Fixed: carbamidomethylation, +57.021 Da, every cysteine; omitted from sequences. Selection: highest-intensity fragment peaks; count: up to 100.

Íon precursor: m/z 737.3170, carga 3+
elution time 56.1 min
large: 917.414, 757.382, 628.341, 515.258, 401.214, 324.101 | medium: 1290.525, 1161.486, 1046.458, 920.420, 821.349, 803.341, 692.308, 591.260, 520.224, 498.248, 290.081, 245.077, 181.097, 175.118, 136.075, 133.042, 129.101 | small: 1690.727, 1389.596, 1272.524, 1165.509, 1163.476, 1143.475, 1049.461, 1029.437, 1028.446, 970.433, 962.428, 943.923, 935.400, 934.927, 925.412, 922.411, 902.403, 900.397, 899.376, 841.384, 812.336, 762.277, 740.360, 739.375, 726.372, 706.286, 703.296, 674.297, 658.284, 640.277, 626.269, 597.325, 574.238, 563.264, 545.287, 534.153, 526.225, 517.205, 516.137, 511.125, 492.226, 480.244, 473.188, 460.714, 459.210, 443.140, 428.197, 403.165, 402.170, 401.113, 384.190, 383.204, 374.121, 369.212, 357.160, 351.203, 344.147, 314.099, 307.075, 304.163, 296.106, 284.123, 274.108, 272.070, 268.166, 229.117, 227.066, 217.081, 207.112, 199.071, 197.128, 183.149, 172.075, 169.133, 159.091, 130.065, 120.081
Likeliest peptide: YCPVATEVEDECELNPER, probability 99%
PTMs: only the fixed ones | Elemental formula: C91H140N24O36S2 | Calculated mass: 2208.9303 Da | Precursor error: -0.5 ppm | Share of listed intensity explained: 79% | Bond coverage: 15 of 17 | Measured neutral mass: 2208.929 Da | Residues whose order the peaks leave open: Y1-C2, P3-V4
Labelled peaks:
immonium C(cam): 133.04
immonium Y: 136.08
PV-CO internal: 169.13
y1: 175.12
PV internal: 197.13
ED-CO internal: 217.08
ED-H2O internal: 227.07
EV internal: 229.12
ED internal: 245.08
PVA internal: 268.17
EC-H2O internal: 272.07
EC internal: 290.08
a2: 296.11
y2: 304.16
b2: 324.10
VED internal: 344.15
CPV internal: 357.16
PVAT internal: 369.21
EDE internal: 374.12
y3-H2O: 383.20
y3-NH3: 384.19
y3: 401.21
CEL internal: 403.17
CPVA internal: 428.20
y7++: 459.21
EVED internal: 473.19
a4: 492.23
y4: 515.26
CELN internal: 517.21
b4: 520.22
EDEC internal: 534.15
a5: 563.26
b5: 591.26
PVATEV internal: 597.33
y5: 628.34
b6-H2O: 674.30
b6: 692.31
y6-H2O: 739.38
y6-NH3: 740.36
y6: 757.38
b7-H2O: 803.34
b7: 821.35
y7-NH3: 900.40
b8-H2O: 902.40
y7: 917.41
b8: 920.42
y16-H2O++: 934.93
y16++: 943.92
y8-H2O: 1028.45
y8-NH3: 1029.44
y8: 1046.46
b9: 1049.46
y9-H2O: 1143.48
y9: 1161.49
y10-H2O: 1272.52
y10: 1290.53
y11: 1389.60
y14: 1690.73

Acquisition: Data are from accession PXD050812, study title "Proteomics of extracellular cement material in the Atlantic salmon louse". Taxonomy: Lepeophtheirus salmonis. Recorded for this sample: material: cement (egg string material); time: adult female; extract: SDS-PAGE gel band at 100 kDa. The sample was digested using trypsin. These are HCD spectra acquired on Orbitrap Eclipse.